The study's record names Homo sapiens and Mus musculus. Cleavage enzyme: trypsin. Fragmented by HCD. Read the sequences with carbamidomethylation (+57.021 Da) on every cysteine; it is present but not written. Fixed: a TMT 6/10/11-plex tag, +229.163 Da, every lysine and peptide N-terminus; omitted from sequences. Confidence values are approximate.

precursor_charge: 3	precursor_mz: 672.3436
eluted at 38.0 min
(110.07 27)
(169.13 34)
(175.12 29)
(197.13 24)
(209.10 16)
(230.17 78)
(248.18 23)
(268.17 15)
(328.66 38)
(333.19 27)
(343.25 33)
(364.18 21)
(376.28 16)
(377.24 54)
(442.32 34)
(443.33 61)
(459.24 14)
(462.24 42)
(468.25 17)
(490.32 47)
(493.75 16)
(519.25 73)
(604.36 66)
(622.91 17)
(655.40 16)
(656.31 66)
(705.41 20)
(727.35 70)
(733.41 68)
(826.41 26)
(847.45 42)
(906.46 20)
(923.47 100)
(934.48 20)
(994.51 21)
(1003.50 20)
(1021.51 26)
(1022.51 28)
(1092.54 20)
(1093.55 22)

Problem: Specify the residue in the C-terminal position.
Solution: R (arginine).

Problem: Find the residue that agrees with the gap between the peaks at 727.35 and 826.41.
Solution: The interval measures 99.06 and matches valine (V), residue mass 99.07.

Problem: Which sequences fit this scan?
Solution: FLNENSSAPVAHGESAR
Estimated confidence: secure, 99%

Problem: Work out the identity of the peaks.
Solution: 923.47 (y(9)) | 230.17 (intact tag) | 519.25 (y(5)) | 727.35 (y(7)) | 733.41 (b(4)) | 604.36 (b(3)) | 656.31 (y(6)) | 377.24 (b(1)) | 490.32 (b(2)) | 847.45 (b(5)) | 328.66 (y(6)++) | 169.13 (internal-PV-CO) | 175.12 (y(1)) | 1022.51 (b(7) iso1) | 110.07 (imm. H) | 333.19 (y(3)) | 1021.51 (b(7)) | 826.41 (y(8)) | 197.13 (internal-PV) | 1093.55 (b(8) iso1) | 364.18 (y(7)++) | 994.51 (y(10)) | 1003.50 (b(7)-H2O) | 705.41 (a(4)) | 1092.54 (b(8)) | 934.48 (b(6)) | 209.10 (internal-AH) | 268.17 (internal-APV)

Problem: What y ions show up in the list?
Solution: y1, y3, y5, y6, y7, y8, y9 and y10.

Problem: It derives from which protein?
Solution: Kinase D-interacting substrate of 220 kDa (Kidins220, E9Q9B7, Mus musculus), residues 1313 to 1329; it is shared, with other genes numbering 1.

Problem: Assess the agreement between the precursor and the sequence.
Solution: Theory gives m/z 672.3430; the error is then +0.9 ppm.